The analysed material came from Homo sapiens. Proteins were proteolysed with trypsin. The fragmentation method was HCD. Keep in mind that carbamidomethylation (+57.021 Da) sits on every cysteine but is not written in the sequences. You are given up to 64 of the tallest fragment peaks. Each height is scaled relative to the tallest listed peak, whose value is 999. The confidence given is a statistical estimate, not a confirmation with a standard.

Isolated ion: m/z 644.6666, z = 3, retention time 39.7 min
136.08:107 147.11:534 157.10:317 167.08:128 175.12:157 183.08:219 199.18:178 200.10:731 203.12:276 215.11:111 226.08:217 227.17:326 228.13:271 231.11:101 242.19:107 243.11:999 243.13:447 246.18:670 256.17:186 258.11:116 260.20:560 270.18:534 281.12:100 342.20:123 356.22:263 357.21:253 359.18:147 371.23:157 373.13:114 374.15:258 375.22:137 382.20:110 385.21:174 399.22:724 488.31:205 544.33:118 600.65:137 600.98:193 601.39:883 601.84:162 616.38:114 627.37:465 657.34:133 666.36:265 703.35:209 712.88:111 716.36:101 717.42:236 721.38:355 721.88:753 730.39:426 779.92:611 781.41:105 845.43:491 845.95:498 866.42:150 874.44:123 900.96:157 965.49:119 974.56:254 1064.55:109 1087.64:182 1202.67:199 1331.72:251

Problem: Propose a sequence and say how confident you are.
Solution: [Carbamyl]-AQMVQEDLEKTRAELK
How sure: very high

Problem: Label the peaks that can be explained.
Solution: 243.11 [b2], 721.88 [y12-NH3 2+], 779.92 [y13 2+], 260.20 [y2], 147.11 [y1], 730.39 [y12 2+], 721.38 [y12-H2O 2+], 666.36 [y11 2+], 374.15 [b3], 974.56 [y8], 1331.72 [y11], 717.42 [y6], 226.08 [b2-NH3], 1202.67 [y10], 1087.64 [y9], 601.84 [y10 2+], 900.96 [y15-NH3 2+], 371.23 [y3-H2O], 359.18 [int. QMV], 544.33 [y9 2+], 616.38 [y5], 373.13 [int. QED], 215.11 [a2], 242.19 [y2-H2O]

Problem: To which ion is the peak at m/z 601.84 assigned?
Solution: At m/z 601.84 the ion is y10 2+, which denotes the last 10 residues (DLEKTRAELK), charge 2+.